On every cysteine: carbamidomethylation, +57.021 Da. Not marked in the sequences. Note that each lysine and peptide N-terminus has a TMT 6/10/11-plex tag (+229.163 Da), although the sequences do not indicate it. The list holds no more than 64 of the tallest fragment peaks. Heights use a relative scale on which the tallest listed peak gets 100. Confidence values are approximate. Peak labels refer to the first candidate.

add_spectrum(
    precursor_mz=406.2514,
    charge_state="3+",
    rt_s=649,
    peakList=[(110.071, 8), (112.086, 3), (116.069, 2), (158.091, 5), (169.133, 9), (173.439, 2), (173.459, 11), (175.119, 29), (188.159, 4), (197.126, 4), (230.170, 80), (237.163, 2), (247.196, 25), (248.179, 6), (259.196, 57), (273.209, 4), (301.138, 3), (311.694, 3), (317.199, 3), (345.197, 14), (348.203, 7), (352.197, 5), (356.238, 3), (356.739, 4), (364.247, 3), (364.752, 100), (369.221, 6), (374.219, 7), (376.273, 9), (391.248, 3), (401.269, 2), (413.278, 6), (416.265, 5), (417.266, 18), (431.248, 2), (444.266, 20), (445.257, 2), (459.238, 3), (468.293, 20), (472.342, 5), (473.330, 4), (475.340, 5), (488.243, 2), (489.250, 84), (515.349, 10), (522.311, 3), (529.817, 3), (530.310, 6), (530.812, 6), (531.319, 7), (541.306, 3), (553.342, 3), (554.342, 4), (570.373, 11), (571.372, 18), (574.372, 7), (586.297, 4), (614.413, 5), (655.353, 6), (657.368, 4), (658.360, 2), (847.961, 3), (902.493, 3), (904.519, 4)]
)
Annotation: 175.119 -> y1 +R; 364.752 -> y4(2+) +PVK; 317.199 -> b1 +S; 374.219 -> b2 +G; 489.250 -> b3 +D; 586.297 -> b4 +P; 158.091 -> y1-NH3; 515.349 -> y2-NH3; 614.413 -> y3-NH3; 356.238 -> y4-NH3(2+); 112.086 -> R-NH3 immonium; 230.170 -> whole tag
Interpretation: SGDPVKR - highly likely
Modified residues: only the fixed ones | Error: -1.4 ppm | Bonds covered: 5 of 6 | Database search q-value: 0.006 | Observed mass: 1215.732 Da

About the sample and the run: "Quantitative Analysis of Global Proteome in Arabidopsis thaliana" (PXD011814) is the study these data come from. The material is from Arabidopsis thaliana. Experimental condition: material: seedling. Digestion enzyme: trypsin. For these measurements the instrument was Q Exactive and fragmentation was done by HCD.